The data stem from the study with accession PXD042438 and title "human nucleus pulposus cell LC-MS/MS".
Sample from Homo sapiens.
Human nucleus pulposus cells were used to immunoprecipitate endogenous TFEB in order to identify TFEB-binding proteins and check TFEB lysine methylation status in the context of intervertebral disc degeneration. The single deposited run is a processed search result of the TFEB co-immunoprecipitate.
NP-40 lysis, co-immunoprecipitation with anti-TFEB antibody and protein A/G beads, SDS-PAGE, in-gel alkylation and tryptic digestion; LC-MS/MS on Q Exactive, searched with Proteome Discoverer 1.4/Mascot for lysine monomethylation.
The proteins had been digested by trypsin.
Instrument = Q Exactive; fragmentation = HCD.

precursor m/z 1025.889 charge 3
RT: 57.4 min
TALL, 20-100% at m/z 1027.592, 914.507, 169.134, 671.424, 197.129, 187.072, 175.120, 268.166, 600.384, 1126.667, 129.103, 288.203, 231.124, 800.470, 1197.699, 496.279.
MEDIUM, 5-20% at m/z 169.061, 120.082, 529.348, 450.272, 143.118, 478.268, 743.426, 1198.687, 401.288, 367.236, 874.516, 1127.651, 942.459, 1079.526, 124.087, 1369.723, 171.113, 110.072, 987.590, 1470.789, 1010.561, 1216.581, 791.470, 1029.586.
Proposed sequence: EGLPVALDKHILGFDTGDAVLNEAAQILR
Match confidence: 0.99
Next best: none found
Chemical formula: C137H223N37O43
Calculated monoisotopic mass: 3074.6400 Da
Bond coverage: 14 of 28
Protein match: RNA transcription, translation and transport factor protein (RTRAF, Q9Y224)
Protein positions: 177-205
Taxon: Homo sapiens
Residues the ladder does not order: E1-G2, L3-V5, A6-D15, T16-D18
Peak identities: 110.072 [imm H], 120.082 [imm F], 143.118 [GL-CO internal], 169.061 [b2-H2O], 169.134 [PV-CO internal], 171.113 [GL internal], 175.120 [y1], 187.072 [b2], 197.129 [PV internal], 268.166 [GLP internal], 288.203 [y2], 367.236 [GLPV internal], 401.288 [y3], 478.268 [b5-H2O], 496.279 [b5], 529.348 [y4], 600.384 [y5], 671.424 [y6], 800.470 [y7], 914.507 [y8], 1010.561 [y9-NH3], 1027.592 [y9], 1126.667 [y10], 1197.699 [y11], 1470.789 [y14]